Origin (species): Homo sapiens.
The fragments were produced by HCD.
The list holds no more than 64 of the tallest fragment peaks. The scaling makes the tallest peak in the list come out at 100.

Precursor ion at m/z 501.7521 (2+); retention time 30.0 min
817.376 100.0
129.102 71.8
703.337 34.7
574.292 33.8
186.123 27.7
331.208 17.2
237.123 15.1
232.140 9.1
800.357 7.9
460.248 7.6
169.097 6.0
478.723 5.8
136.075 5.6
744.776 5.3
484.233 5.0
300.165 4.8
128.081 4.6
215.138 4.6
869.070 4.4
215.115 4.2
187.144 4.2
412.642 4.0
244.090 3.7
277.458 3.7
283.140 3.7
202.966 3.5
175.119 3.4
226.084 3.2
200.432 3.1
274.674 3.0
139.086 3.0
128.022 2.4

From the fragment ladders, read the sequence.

From precursor m/z 501.7521 and charge 2+, the neutral mass comes to 1001.490 Da.

Stepping through the y ions from the C-terminus, beginning from water plus a proton (19.018):
y1 175.119: +156.101 = R
y2 232.140: +57.021 = G
y3 331.208: +99.068 = V
y4 460.248: +129.040 = E
y5 574.292: +114.044 = N
y6 703.337: +129.045 = E
y7 817.376: +114.039 = N
The whole peptide (MH+) lies 185.12 above the last y ion, matching maybe G + K; order not shown

Starting from a proton (1.007), the b series reads from the N-terminus:
b2 186.123: +185.116 = maybe G + K; order not shown
b3 300.165: +114.042 = N

Reading, N- to C-terminus: [185.116 Da]NENEVGR (unresolved stretches are given as masses).

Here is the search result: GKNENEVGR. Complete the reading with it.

185.116 Da is GK, whose residues add up to 185.116.
Its calculated mass is 1001.489 Da, and the precursor gives 1001.490.

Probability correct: 0.99
Identified fragments: 817.376: y7, 703.337: y6, 574.292: y5, 186.123: b2, 331.208: y3, 232.140: y2, 800.357: y7-NH3, 460.248: y4, 169.097: b2-NH3, 300.165: b3, 215.115: y2-NH3, 244.090: internal NE, 283.140: b3-NH3, 175.119: y1